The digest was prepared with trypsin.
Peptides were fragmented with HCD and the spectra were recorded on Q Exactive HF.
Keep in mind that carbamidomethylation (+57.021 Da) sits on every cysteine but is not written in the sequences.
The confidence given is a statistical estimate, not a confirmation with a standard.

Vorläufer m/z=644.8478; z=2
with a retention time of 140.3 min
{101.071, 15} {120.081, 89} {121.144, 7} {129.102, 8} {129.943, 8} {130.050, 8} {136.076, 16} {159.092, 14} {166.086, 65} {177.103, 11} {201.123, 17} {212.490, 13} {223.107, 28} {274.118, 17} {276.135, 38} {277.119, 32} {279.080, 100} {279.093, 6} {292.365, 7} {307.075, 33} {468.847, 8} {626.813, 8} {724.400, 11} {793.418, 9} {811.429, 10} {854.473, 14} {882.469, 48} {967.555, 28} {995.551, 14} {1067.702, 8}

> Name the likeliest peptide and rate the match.
RLPEIDSALQF (99%)

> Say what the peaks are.
ion	m/z
imm Q	101.071
imm F	120.081
y1	166.086
y2-H2O	276.135
y2-NH3	277.119
b6	724.400
b7	811.429
a8	854.473
b8	882.469
a9	967.555
b9	995.551